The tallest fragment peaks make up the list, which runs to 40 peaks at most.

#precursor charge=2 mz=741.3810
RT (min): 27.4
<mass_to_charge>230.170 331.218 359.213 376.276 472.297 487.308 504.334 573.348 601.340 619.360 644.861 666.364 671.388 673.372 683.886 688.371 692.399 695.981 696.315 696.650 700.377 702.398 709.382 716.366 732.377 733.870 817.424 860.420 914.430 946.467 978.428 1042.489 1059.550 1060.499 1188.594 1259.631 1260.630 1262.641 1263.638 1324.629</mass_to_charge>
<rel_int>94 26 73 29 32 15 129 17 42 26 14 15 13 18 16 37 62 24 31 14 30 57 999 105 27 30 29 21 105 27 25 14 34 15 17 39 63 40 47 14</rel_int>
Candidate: (+229.16)-ELEDM(+15.99)N(+0.98)QK(+229.16), secure
Mods: a TMT 6/10/11-plex tag on the N-terminus, oxidation on M5, deamidation on N6 and a TMT 6/10/11-plex tag on K8
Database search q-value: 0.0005
Protein: Troponin I, fast skeletal muscle (Tnni2, P13412)
Location: 92-99
Organism: Mus musculus
Fragment assignments: y1+ = 376.276, y2+ = 504.334, y3+ = 619.360, b1+ = 359.213, b2+ = 472.297, b3+ = 601.340, b4+ = 716.366, b6+ = 978.428, y2-NH3+ = 487.308, y4-CH4SO+ = 702.398, y5-CH4SO+ = 817.424, y6-CH4SO+ = 946.467, y7-CH4SO+ = 1059.550, b6-CH4SO+ = 914.430, b7-CH4SO+ = 1042.489, a1+ = 331.218, a3+ = 573.348, a4+ = 688.371, parent-CH4SO++ = 709.382, parent-H2O++ = 732.377, intact tag = 230.170

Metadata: Sample origin: Mus musculus. Sample details: strain: C57BL/6J; material: quadriceps muscle; extract: TiO2 phosphopeptide enrichment (acetyl-lysine flow-through); sex: male; mixed groups: young, aged, aged + Corylin, pooled reference. Proteins were subjected to digestion with trypsin. Instrument for these spectra: Orbitrap Fusion Lumos.